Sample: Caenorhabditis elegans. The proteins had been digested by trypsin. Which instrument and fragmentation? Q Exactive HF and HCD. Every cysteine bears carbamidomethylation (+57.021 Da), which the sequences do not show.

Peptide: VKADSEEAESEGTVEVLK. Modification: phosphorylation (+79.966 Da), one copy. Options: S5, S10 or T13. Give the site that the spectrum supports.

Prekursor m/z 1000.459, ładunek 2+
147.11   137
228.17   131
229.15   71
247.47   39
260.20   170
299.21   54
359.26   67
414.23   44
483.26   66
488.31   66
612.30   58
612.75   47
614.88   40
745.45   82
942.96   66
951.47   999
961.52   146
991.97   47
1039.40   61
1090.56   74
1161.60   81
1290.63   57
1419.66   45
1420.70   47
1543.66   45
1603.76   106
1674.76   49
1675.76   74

VKADS[+79.9663]EEAESEGTVEVLK, with S5 as the site. Modification at S5 explains y9 at 961.52, y10 at 1090.56 and y11 at 1161.60; modification at S10 does not. Ion evidence (y7 at 745.45, y9 at 961.52 and y11 at 1161.60) fits S5, not T13.

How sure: confident, 99%
Explained peaks: y1 = 147.11, y2 = 260.20, y3 = 359.26, y4 = 488.31, y7 = 745.45, y9 = 961.52, y10 = 1090.56, y11 = 1161.60, y12 = 1290.63, b2 = 228.17, b3 = 299.21, b4 = 414.23, b9 = 1039.40, y16-H3PO4 = 1674.76, b5-H3PO4 = 483.26, b6-H3PO4 = 612.30, b15-H3PO4 = 1543.66, precursor-H3PO4²⁺ = 951.47, y16-H3PO4+i = 1675.76